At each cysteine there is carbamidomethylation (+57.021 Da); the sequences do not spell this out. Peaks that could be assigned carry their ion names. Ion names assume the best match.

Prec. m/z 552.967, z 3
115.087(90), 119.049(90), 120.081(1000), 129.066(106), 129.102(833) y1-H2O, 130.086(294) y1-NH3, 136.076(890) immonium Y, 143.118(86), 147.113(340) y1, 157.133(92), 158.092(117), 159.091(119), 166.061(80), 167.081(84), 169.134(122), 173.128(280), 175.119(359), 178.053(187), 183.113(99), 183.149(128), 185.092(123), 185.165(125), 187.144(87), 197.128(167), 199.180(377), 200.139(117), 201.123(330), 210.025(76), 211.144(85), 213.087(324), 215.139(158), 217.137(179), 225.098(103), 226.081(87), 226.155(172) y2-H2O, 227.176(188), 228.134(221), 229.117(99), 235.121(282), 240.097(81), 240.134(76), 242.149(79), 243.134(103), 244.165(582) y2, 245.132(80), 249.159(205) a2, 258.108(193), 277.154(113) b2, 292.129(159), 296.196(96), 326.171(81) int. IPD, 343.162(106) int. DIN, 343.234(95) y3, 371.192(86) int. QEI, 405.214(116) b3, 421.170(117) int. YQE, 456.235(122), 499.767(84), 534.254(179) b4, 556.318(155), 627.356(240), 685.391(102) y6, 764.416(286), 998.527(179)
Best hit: IYQEIPDINLDVPK (confidence 99%)
Modified residues: none
Calculated monoisotopic mass: 1655.8770 Da
Explained intensity: 35%
Bond coverage: 7 of 13
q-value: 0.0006

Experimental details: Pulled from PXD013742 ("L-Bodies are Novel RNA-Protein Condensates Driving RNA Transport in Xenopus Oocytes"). organism=Xenopus laevis. Recorded for this sample: material: oocyte lysate, cross-linked, size-exclusion void-volume fractions; time: stage II oocyte. Peptides were generated by digestion with trypsin. For these measurements the instrument was Q Exactive.